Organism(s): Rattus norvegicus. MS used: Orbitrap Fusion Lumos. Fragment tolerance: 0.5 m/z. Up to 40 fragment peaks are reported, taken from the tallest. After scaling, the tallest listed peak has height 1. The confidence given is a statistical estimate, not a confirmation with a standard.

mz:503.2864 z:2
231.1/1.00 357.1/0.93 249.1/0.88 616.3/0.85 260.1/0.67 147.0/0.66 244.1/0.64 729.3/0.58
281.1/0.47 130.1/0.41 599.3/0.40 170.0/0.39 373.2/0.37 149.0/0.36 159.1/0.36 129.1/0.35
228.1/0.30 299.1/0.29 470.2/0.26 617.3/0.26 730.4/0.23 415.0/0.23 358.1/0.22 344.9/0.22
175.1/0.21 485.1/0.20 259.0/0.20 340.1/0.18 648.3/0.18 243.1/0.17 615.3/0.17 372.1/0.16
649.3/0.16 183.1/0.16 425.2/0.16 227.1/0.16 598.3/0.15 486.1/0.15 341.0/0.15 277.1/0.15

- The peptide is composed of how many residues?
  8 amino acid residues.

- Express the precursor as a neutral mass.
  The calculation (m/z − 1.00728) × 2 returns 1004.558 Da.

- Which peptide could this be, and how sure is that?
  1) KM[Oxidation]VEEILK: 0.99

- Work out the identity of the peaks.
  129.1	y1-H2O+
147.0	y1+
259.0	b2-NH3+
260.1	y2+
357.1	b3-H2O+
373.2	y3+
485.1	y4-NH3+
615.3	b5-H2O+

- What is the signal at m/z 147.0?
  You are looking at y1+ at m/z 147.0, which corresponds to the last residue (K), charge 1+.

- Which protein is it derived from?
  Fibrinogen gamma chain (Fgg, P02680), residues 114 to 121.

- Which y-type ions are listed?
  y1, y2 and y3.